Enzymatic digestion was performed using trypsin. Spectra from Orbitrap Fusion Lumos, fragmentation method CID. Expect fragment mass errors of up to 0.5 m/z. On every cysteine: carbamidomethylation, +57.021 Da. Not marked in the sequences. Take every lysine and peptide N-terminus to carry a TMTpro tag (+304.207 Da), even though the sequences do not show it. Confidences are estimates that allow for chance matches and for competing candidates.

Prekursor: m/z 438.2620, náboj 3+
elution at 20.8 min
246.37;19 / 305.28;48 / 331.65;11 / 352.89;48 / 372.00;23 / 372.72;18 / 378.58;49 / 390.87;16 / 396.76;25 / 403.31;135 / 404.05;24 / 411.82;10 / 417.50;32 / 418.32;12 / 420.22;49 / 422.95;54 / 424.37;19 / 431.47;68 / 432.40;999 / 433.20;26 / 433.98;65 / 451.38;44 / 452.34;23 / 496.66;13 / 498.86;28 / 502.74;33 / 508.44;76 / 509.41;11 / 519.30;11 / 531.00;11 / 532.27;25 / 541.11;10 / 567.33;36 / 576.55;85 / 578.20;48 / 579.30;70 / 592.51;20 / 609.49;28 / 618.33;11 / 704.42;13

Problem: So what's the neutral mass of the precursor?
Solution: The expression (m/z − 1.00728) × 3 evaluates to 1311.764 Da.

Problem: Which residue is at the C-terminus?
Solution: Lysine, i.e. K.

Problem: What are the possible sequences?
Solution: EQAATGK - 85% / none of these - 15%

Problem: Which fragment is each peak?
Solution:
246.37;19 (unknown) / 305.28;48 (unknown) / 331.65;11 (unknown) / 352.89;48 (b4^2+) / 372.00;23 (unknown) / 372.72;18 (unknown) / 378.58;49 (unknown) / 390.87;16 (unknown) / 396.76;25 (unknown) / 403.31;135 (b5^2+) / 404.05;24 (unknown) / 411.82;10 (unknown) / 417.50;32 (unknown) / 418.32;12 (unknown) / 420.22;49 (unknown) / 422.95;54 (unknown) / 424.37;19 (unknown) / 431.47;68 (unknown) / 432.40;999 (unknown) / 433.20;26 (unknown) / 433.98;65 (unknown) / 451.38;44 (y1) / 452.34;23 (unknown) / 496.66;13 (unknown) / 498.86;28 (unknown) / 502.74;33 (unknown) / 508.44;76 (y2) / 509.41;11 (y2 isotope) / 519.30;11 (unknown) / 531.00;11 (unknown) / 532.27;25 (unknown) / 541.11;10 (unknown) / 567.33;36 (unknown) / 576.55;85 (unknown) / 578.20;48 (unknown) / 579.30;70 (unknown) / 592.51;20 (unknown) / 609.49;28 (y3) / 618.33;11 (unknown) / 704.42;13 (unknown)